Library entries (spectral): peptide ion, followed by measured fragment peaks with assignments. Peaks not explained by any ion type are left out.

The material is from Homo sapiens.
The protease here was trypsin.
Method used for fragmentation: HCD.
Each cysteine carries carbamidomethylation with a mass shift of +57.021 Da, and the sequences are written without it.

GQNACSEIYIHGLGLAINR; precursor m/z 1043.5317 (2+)
[
(101.0713,4) [imm. Q],
(110.0717,15) [imm. H],
(133.0434,12) [imm. C(cam)],
(136.0760,5) [imm. Y],
(158.0928,10) [a2],
(169.0612,17) [b2-NH3],
(175.1194,23) [y1],
(186.0878,54) [b2],
(195.0883,5) [int. HG],
(242.1507,8) [int. GLA],
(243.1098,5) [int. QN],
(272.1362,11) [a3],
(283.1046,14) [b3-NH3],
(289.1629,11) [y2],
(300.1311,31) [b3],
(330.1671,4) [int. SEI],
(343.1738,8) [a4],
(346.1191,11) [int. NAC],
(354.1422,14) [b4-NH3],
(359.1035,6) [int. CSE-H2O],
(371.1686,26) [b4],
(377.1140,10) [int. CSE],
(402.2469,7) [y3],
(473.2846,15) [y4],
(475.7814,10) [y9^2],
(490.1977,6) [int. CSEI],
(514.1730,6) [b5-NH3],
(531.2003,5) [b5],
(586.3696,5) [y5],
(643.3907,33) [y6],
(730.2488,5) [b7-NH3],
(747.2756,6) [b7],
(756.4763,12) [y7],
(796.4700,5) [y8-NH3],
(813.4977,85) [y8],
(933.5308,11) [y9-NH3],
(950.5557,100) [y9],
(1063.6411,41) [y10],
(1209.6809,5) [y11-NH3],
(1226.7041,58) [y11],
(1339.7878,22) [y12],
(1468.8281,7) [y13],
(1555.8635,13) [y14],
(1715.8929,7) [y15]
]
Assignment confidence: confident